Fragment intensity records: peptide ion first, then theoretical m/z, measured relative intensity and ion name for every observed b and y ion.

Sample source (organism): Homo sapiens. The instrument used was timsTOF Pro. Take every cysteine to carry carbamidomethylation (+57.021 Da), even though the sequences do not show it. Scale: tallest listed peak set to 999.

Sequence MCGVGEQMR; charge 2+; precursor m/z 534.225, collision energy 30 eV
349.100:646 b3
434.218:999 y3
505.190:789 b5
563.261:495 y4
620.282:672 y5
719.350:462 y6
776.372:831 y7
936.403:571 y8

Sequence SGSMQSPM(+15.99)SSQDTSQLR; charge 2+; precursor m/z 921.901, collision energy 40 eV
232.093:999 b3
578.224:608 b6
604.341:586 y5
719.368:206 y6
847.427:847 y7
934.459:478 y8
1021.491:901 y9
1239.462:597 b12
1340.509:434 b13
1352.611:901 y12

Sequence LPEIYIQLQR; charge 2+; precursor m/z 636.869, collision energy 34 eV
211.144:728 b2
303.178:326 y2
340.187:593 b3
416.262:191 y3
453.271:271 b4
544.320:44 y4
616.334:382 b5
657.404:350 y5
729.418:167 b6
820.468:999 y6
857.477:287 b7
933.552:338 y7
1062.594:649 y8
1159.647:211 y9

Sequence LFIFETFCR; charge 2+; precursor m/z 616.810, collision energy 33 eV
261.160:289 b2
482.218:448 y3
583.266:250 y4
650.355:340 b5
712.308:456 y5
859.377:999 y6
972.461:220 y7
1119.529:336 y8